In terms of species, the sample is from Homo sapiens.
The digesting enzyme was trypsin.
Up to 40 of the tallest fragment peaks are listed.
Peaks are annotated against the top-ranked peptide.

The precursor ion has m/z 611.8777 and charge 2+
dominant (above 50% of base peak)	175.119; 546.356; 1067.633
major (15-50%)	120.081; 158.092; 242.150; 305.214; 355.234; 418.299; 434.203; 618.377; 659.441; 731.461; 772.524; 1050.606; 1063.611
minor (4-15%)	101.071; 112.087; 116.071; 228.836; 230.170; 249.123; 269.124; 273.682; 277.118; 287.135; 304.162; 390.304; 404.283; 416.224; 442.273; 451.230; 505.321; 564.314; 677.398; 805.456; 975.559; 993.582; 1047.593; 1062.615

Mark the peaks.
- y1, 175.119
- y2, 304.162
- y3, 451.230
- y4, 564.314
- y5, 677.398
- y6, 805.456
- b1, 418.299
- b2, 546.356
- b3, 659.441
- b4, 772.524
- y1-NH3, 158.092
- y2-NH3, 287.135
- y3-NH3, 434.203
- a1, 390.304
- internal-QL, 242.150
- internal-FE-CO, 249.123
- internal-FE, 277.118
- internal-QLI, 355.234
- Imm-Q, 101.071
- Imm-R-NH3, 112.087
- Imm-F, 120.081
- cleaved tag, 305.214

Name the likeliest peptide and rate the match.
[TMTpro]-IQLIFER, 0.99